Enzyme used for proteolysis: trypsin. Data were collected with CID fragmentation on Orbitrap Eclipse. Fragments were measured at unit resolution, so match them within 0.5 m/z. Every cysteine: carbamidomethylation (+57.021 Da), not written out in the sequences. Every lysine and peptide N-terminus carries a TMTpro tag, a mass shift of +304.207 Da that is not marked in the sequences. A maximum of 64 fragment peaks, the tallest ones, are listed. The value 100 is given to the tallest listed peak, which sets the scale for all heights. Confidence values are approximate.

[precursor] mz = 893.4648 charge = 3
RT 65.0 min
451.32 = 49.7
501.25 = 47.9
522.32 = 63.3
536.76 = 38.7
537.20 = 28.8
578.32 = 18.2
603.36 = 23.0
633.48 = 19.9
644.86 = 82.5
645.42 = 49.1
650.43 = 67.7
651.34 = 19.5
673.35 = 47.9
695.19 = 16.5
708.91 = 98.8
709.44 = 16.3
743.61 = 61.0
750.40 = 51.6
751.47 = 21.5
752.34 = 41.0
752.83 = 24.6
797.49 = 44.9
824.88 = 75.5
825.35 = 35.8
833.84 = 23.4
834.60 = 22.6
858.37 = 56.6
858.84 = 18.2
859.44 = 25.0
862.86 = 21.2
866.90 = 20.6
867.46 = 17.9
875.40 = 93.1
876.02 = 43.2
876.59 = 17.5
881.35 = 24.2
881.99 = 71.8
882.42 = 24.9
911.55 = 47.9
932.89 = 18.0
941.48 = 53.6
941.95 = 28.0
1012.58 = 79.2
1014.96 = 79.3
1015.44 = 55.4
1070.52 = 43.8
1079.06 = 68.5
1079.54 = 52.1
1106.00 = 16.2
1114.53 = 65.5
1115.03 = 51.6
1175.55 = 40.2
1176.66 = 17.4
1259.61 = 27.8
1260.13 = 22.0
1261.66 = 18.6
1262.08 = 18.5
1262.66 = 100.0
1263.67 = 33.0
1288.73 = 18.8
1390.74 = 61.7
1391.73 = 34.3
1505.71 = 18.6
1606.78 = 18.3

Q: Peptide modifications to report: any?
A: Negative.

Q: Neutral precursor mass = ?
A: M = (m/z − 1.00728) × 3 = 2677.373 Da.

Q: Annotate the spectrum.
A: 451.32 (y_1), 522.32 (y_2), 650.43 (y_3), 797.49 (y_4), 911.55 (y_5), 1012.58 (y_6), 1175.55 (y_7), 1262.66 (y_8), 1390.74 (y_10), 1505.71 (y_11), 1606.78 (y_12), 603.36 (b_4), 750.40 (b_5), 501.25 (b_7^2+), 536.76 (b_8^2+), 1288.73 (b_10), 644.86 (b_10^2+), 673.35 (b_11^2+), 708.91 (b_12^2+), 752.34 (b_13^2+), 833.84 (b_14^2+), 941.48 (b_16^2+), 1014.96 (b_17^2+), 1079.06 (b_18^2+), 1114.53 (b_19^2+), 633.48 (y_3-NH3), 1106.00 (b_19-NH3^2+ or b_19-H2O^2+), 651.34 (y_3 iso1), 751.47 (b_5 iso1), 1176.66 (y_7 iso1), 1263.67 (y_8 iso1), 1391.73 (y_10 iso1)

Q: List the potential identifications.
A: GAVAFHNATDGASYTNFQAK - 0.99

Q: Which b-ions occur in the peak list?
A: b4, b5, b7, b8, b10, b11, b12, b13, b14, b16, b17, b18 and b19.

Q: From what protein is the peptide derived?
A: Alpha-amylase (KY5_2222, A0A291Q620), residues 391 to 410.